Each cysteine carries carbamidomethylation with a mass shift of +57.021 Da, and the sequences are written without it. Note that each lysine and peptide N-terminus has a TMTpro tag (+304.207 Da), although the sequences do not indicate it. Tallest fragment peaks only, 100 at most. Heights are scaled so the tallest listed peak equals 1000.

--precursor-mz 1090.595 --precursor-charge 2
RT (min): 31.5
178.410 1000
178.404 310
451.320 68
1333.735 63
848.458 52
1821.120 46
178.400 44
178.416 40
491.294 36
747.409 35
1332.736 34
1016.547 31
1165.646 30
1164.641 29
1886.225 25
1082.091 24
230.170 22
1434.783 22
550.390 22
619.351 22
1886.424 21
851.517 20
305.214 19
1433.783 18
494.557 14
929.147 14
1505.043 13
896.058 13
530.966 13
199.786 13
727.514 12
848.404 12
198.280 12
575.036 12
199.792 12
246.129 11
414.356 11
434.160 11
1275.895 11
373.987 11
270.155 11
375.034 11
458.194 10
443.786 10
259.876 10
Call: WQQTPAPTDTEAVK
Probability correct: 0.99
Chemical formula: C85[13C]14H156N20[15N]4O30; Matched intensity: 20%; Cleavages seen: 8 of 13; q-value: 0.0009; Source protein: Dystonin (DST, Q03001); Protein positions: 4539-4552; Species: Homo sapiens
Peaks accounted for: y1 at 451.320 | y2 at 550.390 | y5 at 851.517 | y8 at 1164.641 | y10 at 1332.736 | y11 at 1433.783 | b1 at 491.294 | b2 at 619.351 | b3 at 747.409 | b4 at 848.458 | b6 at 1016.547 | precursor-NH3^2 at 1082.091 | whole tag at 305.214 | y8 M+1 at 1165.646 | y11 M+1 at 1434.783

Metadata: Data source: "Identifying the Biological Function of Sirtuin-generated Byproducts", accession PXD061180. Sample species: Homo sapiens. Experimental condition: strain: HCT116; material: cell lysate; extract: soluble fraction after 48-58 °C heat gradient; multiplexed treatments: water control, O-acetyl-ADP-ribose, ADP-ribose, nicotinamide, NAD, AMP (1 mM each). Protease for the digest: trypsin. These are HCD spectra acquired on Orbitrap Fusion Lumos.